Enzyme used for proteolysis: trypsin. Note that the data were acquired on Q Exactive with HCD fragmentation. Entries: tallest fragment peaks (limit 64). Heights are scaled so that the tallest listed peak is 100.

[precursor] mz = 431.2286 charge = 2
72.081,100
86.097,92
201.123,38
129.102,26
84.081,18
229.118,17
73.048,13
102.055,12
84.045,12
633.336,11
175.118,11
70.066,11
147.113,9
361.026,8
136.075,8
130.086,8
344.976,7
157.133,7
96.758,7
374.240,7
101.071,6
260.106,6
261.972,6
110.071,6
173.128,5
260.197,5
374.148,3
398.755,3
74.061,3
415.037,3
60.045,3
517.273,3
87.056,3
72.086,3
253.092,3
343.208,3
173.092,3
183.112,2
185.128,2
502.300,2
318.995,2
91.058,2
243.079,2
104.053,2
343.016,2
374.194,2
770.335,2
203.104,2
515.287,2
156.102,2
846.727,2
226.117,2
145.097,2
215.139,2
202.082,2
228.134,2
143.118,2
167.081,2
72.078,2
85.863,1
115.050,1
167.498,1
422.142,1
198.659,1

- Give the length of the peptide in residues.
  A total of 7 residues.

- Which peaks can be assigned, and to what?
  72.08 -> imm(V), 86.10 -> imm(L/I), 201.12 -> a2, 129.10 -> y1-H2O, 84.08 -> imm(K-NH3), 229.12 -> b2, 102.06 -> imm(E), 84.05 -> imm(E-H2O), 633.34 -> y5, 147.11 -> y1, 130.09 -> y1-NH3, 374.24 -> y3, 101.07 -> imm(Q), 260.11 -> internal MQ, 260.20 -> y2, 374.15 -> internal MQN, 87.06 -> imm(N), 502.30 -> y4, 104.05 -> imm(M), 228.13 -> internal NL

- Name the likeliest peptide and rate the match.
  VEMQNLK [confident, 98%]

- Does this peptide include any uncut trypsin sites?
  No.

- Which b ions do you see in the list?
  b2.

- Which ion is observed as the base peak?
  The ion observed at m/z 72.081 is imm(V). It represents the immonium ion of valine.